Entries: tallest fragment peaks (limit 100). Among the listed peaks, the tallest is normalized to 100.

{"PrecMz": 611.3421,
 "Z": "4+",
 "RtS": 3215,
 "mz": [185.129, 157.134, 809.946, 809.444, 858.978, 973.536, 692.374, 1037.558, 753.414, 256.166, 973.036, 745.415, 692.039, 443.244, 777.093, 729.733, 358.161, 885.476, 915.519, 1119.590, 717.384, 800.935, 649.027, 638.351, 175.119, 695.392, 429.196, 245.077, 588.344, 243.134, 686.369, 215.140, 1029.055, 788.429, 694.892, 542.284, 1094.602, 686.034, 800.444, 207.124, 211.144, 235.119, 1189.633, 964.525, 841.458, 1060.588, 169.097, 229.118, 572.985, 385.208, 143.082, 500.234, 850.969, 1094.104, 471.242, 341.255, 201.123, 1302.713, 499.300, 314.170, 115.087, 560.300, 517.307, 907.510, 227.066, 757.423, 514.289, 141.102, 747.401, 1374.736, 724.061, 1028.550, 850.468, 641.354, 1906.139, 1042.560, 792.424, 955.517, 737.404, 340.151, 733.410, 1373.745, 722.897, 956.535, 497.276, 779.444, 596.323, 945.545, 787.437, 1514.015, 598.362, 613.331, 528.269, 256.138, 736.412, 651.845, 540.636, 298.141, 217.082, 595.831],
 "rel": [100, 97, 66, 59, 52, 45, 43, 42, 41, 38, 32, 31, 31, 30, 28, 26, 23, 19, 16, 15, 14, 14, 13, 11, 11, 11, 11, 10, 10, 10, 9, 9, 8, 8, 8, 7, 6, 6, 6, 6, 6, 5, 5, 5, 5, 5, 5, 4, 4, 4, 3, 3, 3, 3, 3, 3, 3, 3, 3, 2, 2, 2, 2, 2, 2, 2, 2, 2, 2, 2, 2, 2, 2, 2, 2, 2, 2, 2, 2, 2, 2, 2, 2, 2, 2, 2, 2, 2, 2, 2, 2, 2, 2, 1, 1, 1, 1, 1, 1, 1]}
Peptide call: IAALEDLVQTLRPHPAEATLQR
Certainty: confident
Modified residues: none | Monoisotopic mass: 2441.3391 Da | Error: +0.1 ppm | Share of listed intensity explained: 92% | Bonds covered: 18 of 21 | Source protein: UBX domain-containing protein 11 (UBXN11, Q5T124) | Protein positions: 104-125 | Observed mass: 2441.339 Da
Peak assignments: 175.12: y1+ | 517.31: y4+ | 588.34: y5+ | 717.38: y6+ | 788.43: y7+ | 885.48: y8+ | 443.24: y8++ | 1119.59: y10+ | 560.30: y10++ | 638.35: y11++ | 694.89: y12++ | 745.42: y13++ | 497.28: y13+++ | 809.44: y14++ | 858.98: y15++ | 572.99: y15+++ | 915.52: y16++ | 973.04: y17++ | 649.03: y17+++ | 1037.56: y18++ | 692.04: y18+++ | 1094.10: y19++ | 729.73: y19+++ | 753.41: y20+++ | 777.09: y21+++ | 185.13: b2+ | 256.17: b3+ | 779.44: b14++ | 499.30: y4-H2O+ | 686.37: y12-NH3++ | 736.41: y13-H2O++ | 800.44: y14-H2O++ | 800.94: y14-NH3++ | 850.47: y15-NH3++ | 964.53: y17-NH3++ | 1028.55: y18-H2O++ | 1029.06: y18-NH3++ | 157.13: a2+ | 115.09: internal-AA-CO | 141.10: internal-PA-CO | 143.08: internal-AA | 169.10: internal-PA | 201.12: internal-DL-CO | 207.12: internal-PH-CO | 215.14: internal-TL | 217.08: internal-ED-CO | 227.07: internal-ED-H2O | 229.12: internal-DL | 235.12: internal-PH | 243.13: internal-LE | 245.08: internal-ED | 298.14: internal-PAE | 314.17: internal-ALE | 340.15: internal-LED-H2O | 358.16: internal-LED | 385.21: internal-AALE | 429.20: internal-ALED | 471.24: internal-LEDL | 692.37: y18+++ isotope | 695.39: y12++ isotope | 809.95: y14++ isotope | 850.97: y15-NH3++ isotope | 973.54: y17++ isotope | 1094.60: y19++ isotope

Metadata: Taxonomy: Homo sapiens. The digesting enzyme was trypsin. The data were collected using HCD fragmentation.